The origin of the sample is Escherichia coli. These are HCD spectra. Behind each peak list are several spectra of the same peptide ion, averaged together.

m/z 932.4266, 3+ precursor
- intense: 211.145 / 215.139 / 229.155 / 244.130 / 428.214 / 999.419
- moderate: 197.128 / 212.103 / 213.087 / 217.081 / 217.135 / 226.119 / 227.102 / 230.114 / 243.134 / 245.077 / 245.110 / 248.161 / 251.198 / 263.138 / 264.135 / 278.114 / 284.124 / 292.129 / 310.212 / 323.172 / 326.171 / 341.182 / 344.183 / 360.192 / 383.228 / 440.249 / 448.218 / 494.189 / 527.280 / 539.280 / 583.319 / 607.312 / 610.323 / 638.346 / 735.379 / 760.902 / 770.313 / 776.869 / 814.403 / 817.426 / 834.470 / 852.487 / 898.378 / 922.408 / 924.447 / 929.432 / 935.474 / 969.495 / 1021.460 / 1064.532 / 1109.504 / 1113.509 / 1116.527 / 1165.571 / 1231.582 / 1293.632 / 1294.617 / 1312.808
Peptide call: SEN[Deamidated]AYRAEVPLYASMLTQAMDYDR 0.90
Molecular formula: C120H183N31O42S2
Monoisotopic mass: 2794.2578 Da
Matched intensity: 12%
Bonds covered: 7 of 23
Species: Escherichia coli
Stretches of unproven order: S1-E2, N3-V9, P10-L11, Y12-S14, M15-L16, A19-R24
Matched peaks:
m/z 217.081: b2
m/z 770.313: y6
m/z 776.869: b14^2
m/z 898.378: y7
m/z 999.419: y8
m/z 1021.460: b9
m/z 1231.582: b11